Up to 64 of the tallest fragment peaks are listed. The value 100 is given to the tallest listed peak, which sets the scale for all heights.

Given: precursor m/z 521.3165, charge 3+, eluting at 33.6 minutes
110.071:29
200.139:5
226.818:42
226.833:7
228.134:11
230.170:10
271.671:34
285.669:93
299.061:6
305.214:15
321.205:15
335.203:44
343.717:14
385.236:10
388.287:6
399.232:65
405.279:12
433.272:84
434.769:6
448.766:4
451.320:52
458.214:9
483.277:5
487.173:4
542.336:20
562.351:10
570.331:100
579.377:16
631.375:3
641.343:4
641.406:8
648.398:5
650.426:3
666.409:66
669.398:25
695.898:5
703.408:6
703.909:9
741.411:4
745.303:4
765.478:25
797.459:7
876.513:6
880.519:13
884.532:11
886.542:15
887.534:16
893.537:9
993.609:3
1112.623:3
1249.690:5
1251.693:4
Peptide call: [+304.2071]-QHVQVSQK[+304.2071]
Confidence: secure
Alternatives: none close
PTMs: a TMTpro tag on the N-terminus and a TMTpro tag on K8
Theoretical neutral mass: 1560.9233 Da
Explained intensity: 73%
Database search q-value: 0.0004
Protein match: Hypothetical abductin-like protein (Bd0416, Q6MQP4)
Order not fixed by the main ion series: none
What each peak is: b2 at 570.331, b2^2+ at 285.669, b1 at 433.272, y3 at 666.409, b4^2+ at 399.232, y1 at 451.320, b3^2+ at 335.203, imm H at 110.071, b3 at 669.398, y4 at 765.478, a2 at 542.336, y2 at 579.377, whole tag at 305.214, a1 at 405.279, VQ internal at 228.134, y2-NH3 at 562.351, y5 at 893.537, a3 at 641.406, b4 at 797.459, y5-NH3 at 876.513, VQ-CO internal at 200.139, y3-H2O at 648.398, b6-H2O^2+ at 483.277, b5^2+ at 448.766

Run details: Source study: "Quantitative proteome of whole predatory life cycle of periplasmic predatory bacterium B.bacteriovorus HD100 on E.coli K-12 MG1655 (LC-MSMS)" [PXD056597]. Species of origin: Bdellovibrio bacteriovorus HD100. Sample conditions: strain: HD100 and K-12 MG1655; material: cell pellet; genotype: wild type; medium: Ca/HEPES buffer. The proteins had been digested by trypsin. The mass spectrometer was Orbitrap Fusion Lumos.